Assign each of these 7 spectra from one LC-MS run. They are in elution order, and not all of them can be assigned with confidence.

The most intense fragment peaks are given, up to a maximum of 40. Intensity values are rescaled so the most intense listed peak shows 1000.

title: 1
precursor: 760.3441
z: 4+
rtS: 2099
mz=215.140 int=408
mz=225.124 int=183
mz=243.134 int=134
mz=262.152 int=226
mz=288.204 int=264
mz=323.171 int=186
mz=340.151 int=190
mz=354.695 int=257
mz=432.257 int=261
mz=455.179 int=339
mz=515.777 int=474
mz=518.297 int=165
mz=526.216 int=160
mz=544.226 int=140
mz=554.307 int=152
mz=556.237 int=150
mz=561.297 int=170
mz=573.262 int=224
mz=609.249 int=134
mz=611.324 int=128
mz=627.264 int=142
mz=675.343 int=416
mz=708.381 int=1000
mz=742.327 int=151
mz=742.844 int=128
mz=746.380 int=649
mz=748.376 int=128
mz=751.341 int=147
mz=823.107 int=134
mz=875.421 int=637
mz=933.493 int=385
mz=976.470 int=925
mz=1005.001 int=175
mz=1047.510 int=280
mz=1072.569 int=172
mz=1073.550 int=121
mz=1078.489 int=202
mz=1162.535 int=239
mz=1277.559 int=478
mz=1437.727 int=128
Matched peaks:
- 526.22: b5
- 1078.49: y19^2+
Ranked matches:
1. Q(deam)DSPPPPYDTYPRPPSMSC(cam)ASPYVEAK	20%
2. QDSPPPPYDTYPRPPSMSC(cam)ASPYVEAK at M+1	20%
3. something unlisted	60%
Neutral mass: 3037.347 Da

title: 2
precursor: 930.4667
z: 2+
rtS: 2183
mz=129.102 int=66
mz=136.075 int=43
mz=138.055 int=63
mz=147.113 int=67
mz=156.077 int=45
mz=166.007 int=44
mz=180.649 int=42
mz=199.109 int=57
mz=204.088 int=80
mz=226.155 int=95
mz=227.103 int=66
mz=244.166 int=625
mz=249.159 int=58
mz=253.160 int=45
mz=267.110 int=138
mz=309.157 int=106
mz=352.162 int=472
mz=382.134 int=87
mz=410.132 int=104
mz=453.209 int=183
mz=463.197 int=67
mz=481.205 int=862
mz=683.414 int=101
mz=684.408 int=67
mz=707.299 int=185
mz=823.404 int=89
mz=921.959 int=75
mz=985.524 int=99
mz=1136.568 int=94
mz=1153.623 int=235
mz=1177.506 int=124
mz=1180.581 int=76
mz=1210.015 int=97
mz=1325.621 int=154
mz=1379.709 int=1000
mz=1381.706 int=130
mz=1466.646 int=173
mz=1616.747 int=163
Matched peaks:
- 129.10: y1-18
- 147.11: y1
- 199.11: internal EP-28
- 226.16: y2-18
- 227.10: internal EP
- 244.17: y2
- 267.11: internal HE
- 352.16: b3
- 382.13: internal N(deam)HE
- 453.21: a4
- 463.20: b4-18
- 481.21: b4
- 683.41: y7
- 707.30: b6
- 823.40: y17^2+
- 921.96: precursor-17^2+
- 985.52: y11
- 1153.62: y13
- 1177.51: b12
- 1379.71: y15
- 1616.75: b17
Ranked matches:
1. VN(deam)HEPEPASGASPGATIPK	85%
2. something unlisted	15%
Calculated mass: 1858.9061 Da; Error: +6.8 ppm; Cleavages seen: 8 of 18; Neutral mass: 1858.919 Da

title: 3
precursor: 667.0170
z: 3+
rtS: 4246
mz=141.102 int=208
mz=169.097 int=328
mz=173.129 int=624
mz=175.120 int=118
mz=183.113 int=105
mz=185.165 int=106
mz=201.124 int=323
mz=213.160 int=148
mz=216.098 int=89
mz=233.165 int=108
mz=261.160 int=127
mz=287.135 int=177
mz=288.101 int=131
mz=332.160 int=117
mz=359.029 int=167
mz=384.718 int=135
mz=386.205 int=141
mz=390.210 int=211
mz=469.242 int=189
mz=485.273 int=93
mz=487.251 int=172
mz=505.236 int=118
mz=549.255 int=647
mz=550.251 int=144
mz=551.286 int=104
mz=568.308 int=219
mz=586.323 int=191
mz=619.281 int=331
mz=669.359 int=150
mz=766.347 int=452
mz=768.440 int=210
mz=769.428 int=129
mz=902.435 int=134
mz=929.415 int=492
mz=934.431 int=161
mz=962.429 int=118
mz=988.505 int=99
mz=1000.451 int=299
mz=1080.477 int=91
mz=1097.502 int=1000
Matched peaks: -
Ranked matches:
1. IGNWVFTGIFIAEMC(cam)LK	15%
2. LFLAGYELTPTM(ox)RDIN(deam)K	15%
3. something unlisted	70%
Neutral mass: 1998.029 Da

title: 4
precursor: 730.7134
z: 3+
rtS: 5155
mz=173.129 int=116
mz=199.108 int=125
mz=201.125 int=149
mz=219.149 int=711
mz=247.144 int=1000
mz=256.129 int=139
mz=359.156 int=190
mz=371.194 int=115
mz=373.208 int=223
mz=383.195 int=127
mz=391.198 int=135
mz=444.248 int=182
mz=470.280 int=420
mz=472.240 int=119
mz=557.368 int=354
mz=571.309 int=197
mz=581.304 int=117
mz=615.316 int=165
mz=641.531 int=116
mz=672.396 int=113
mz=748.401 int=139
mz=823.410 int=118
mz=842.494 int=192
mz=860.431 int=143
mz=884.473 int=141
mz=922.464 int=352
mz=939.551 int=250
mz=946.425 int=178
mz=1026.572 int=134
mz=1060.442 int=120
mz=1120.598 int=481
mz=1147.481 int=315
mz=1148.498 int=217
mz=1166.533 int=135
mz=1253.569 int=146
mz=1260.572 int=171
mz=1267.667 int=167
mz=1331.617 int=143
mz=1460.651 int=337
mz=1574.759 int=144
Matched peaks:
- 219.15: a2
- 247.14: b2
- 256.13: internal PTG
- 373.21: y3
- 444.25: y4
- 581.30: y5
- 615.32: y17^3+
- 823.41: y15^2+
- 922.46: b9
- 1120.60: y10
- 1267.67: y11
Ranked matches:
1. VFVPTGYSAFPSEILHAPEK at M+1	90%
Calculated mass: 2188.1205 Da; Cleavages seen: 8 of 19; Neutral mass: 2189.118 Da (M+1 peak)

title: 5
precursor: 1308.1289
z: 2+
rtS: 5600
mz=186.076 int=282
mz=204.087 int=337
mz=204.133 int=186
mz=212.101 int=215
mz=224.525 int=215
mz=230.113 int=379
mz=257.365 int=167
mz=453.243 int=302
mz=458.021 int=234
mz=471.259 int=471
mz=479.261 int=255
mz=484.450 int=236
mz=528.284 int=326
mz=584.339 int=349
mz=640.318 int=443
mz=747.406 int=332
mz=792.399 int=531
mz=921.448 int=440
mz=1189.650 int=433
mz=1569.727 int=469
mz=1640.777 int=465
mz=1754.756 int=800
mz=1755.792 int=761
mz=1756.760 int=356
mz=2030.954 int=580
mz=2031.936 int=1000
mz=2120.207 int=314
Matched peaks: -
Ranked matches: unassigned
Neutral mass: 2614.243 Da

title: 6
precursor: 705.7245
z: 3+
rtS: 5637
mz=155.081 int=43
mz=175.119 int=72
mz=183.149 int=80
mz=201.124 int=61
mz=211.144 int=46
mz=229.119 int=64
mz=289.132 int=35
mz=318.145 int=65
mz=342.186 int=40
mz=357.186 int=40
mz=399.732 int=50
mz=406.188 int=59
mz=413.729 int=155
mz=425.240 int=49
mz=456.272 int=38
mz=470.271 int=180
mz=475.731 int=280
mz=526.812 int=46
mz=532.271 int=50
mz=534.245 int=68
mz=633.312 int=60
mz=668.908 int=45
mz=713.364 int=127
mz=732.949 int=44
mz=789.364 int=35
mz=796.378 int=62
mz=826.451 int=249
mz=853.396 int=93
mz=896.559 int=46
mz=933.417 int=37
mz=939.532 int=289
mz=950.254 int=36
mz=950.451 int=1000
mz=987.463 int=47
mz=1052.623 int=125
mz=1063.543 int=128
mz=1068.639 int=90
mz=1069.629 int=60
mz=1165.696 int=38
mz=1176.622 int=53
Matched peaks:
- 155.08: internal PG
- 175.12: y1
- 183.15: internal PL-28
- 201.12: internal DI-28
- 211.14: internal PL
- 229.12: internal DI
- 289.13: b2
- 318.15: internal PGY
- 357.19: b6^2+
- 406.19: y3
- 413.73: b7^2+
- 425.24: internal PLVD
- 470.27: b8^2+
- 475.73: y8^2+
- 526.81: b9^2+
- 532.27: y9^2+
- 534.25: y4
- 633.31: y5
- 713.36: b6
- 796.38: y6
- 826.45: b7
- 853.40: y7
- 933.42: y8-17
- 939.53: b8
- 950.45: y8
- 1052.62: b9
- 1063.54: y9
- 1165.70: b10
- 1176.62: y10
Ranked matches:
1. C(cam)KPLVDILILPGYVQAC(cam)R	99%
Calculated mass: 2114.1380 Da; Error: +6.4 ppm; Cleavages seen: 12 of 17; Neutral mass: 2114.152 Da

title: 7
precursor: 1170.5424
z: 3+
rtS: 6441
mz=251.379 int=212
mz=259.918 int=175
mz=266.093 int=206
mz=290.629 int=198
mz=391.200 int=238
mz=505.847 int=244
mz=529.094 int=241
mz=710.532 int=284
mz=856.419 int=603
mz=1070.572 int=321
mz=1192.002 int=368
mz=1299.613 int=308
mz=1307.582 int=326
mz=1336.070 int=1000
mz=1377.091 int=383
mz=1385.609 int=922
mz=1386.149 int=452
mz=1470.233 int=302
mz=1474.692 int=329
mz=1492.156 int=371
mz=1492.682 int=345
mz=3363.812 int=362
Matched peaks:
- 391.20: y7-18^2+
- 856.42: y8
- 1070.57: y10
- 1299.61: y12-17
- 1307.58: y24^2+
- 1336.07: y25^2+
- 1377.09: y26-17^2+
- 1385.61: y26^2+
- 1474.69: y14
- 1492.16: y28^2+
Ranked matches:
1. YSYLNVVGMVGSIDN(deam)DFC(cam)GTDMTIGTDSALHR	30%
2. something unlisted	70%
Neutral mass: 3508.605 Da

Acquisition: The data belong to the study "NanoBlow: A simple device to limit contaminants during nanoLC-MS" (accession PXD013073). Biological source: Mus musculus. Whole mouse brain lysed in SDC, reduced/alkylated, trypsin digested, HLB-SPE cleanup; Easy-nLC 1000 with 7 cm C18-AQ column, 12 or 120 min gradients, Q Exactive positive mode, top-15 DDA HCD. Experimental condition: material: brain tryptic digest; dose: 100 ng peptide injected. Protease: trypsin. The mass spectrometer used was Q Exactive, with HCD as the fragmentation method.